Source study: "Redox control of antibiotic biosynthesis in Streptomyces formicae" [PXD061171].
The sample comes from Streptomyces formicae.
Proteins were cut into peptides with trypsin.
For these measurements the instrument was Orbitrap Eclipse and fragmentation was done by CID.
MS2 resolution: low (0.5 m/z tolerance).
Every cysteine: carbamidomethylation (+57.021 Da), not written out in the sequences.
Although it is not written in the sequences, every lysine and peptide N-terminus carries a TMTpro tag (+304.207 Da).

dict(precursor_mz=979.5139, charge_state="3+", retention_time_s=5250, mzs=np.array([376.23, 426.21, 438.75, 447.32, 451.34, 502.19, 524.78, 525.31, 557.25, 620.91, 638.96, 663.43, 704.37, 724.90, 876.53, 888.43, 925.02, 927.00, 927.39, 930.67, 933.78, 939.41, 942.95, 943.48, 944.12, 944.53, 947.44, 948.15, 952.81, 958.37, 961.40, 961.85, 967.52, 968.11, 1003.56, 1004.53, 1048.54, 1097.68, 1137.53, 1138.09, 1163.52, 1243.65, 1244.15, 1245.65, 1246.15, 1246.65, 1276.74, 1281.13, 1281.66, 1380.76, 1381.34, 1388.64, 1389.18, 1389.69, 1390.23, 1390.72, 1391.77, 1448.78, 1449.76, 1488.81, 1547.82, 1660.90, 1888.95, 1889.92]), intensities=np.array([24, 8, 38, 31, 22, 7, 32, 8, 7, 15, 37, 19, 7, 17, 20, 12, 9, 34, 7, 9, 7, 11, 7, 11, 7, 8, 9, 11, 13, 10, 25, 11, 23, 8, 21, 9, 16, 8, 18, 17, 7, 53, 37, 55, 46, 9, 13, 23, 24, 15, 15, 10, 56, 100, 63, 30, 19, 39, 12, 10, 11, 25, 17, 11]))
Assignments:
| m/z | ion |
|---|---|
| 376.23 | b1 |
| 438.75 | y5^2 |
| 447.32 | b2 |
| 451.34 | y1 |
| 502.19 | b7^2 |
| 524.78 | y7^2 |
| 638.96 | y9^2 or b10^2 |
| 663.43 | y3 |
| 704.37 | b4 |
| 724.90 | y11^2 |
| 876.53 | y5 |
| 888.43 | b6 |
| 967.52 | y16^2 |
| 1003.56 | b7 |
| 1004.53 | b7 13C |
| 1048.54 | y7 |
| 1137.53 | b20^2 |
| 1163.52 | y8 |
| 1243.65 | b22^2 |
| 1245.65 | y21^2 |
| 1276.74 | y9 |
| 1281.13 | y22^2 |
| 1389.69 | b11 |
| 1391.77 | y10 |
| 1448.78 | y11 |
| 1449.76 | y11 13C |
| 1488.81 | b12 |
| 1547.82 | y12 |
| 1660.90 | y13 or b14 |
| 1888.95 | b16 |
| 1889.92 | b16 13C |
Call: AAPCLADATTLVGDLDGDGRPDK [99%]
Theoretical neutral mass: 2935.5206 Da | Mass error: -0.3 ppm | Bond coverage: 14 of 22 | From protein: VCBS repeat-containing protein (KY5_8032c, A0A291QMH7) | Measured neutral mass: 2935.520 Da | Stretches of unproven order: P3-C4, L5-A6, A8-L11, G17-D18, G19-R20, P21-D22